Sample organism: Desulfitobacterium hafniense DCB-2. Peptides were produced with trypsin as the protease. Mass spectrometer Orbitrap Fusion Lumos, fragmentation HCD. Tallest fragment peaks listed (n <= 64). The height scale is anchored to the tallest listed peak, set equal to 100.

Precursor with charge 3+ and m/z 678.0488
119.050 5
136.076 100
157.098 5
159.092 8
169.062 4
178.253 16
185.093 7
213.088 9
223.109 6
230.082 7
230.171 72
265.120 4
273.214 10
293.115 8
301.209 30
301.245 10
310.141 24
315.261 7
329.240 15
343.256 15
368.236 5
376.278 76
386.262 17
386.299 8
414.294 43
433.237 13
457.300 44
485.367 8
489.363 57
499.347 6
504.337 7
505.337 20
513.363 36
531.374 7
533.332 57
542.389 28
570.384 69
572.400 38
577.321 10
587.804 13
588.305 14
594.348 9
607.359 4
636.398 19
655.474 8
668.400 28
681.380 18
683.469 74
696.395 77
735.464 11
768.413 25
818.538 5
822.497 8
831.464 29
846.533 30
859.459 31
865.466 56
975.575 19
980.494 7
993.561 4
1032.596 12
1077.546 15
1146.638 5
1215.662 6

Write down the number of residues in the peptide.
It has 13 residues.

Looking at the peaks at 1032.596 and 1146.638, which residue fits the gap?
The observed gap, 114.042, agrees with the residue mass of asparagine (N), 114.043.

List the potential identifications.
{"[TMT6plex]-INILYEGNSYM[Oxidation]LK[TMT6plex]": "99%"}

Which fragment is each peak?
[(136.076, "immonium Y"), (230.171, "intact tag"), (315.261, "a1"), (343.256, "b1"), (376.278, "y1"), (457.300, "b2"), (489.363, "y2"), (542.389, "a3"), (570.384, "b3"), (572.400, "y3-CH4SO"), (636.398, "y3"), (655.474, "a4"), (683.469, "b4"), (735.464, "y4-CH4SO"), (818.538, "a5"), (822.497, "y5-CH4SO"), (846.533, "b5"), (975.575, "b6"), (993.561, "y7-CH4SO"), (1032.596, "b7"), (1146.638, "b8"), (1215.662, "b9-H2O")]

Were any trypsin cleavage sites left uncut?
None.

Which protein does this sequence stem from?
HipA-like C-terminal domain-containing protein (Dhaf_4948, B8G0K5), residues 23 to 35.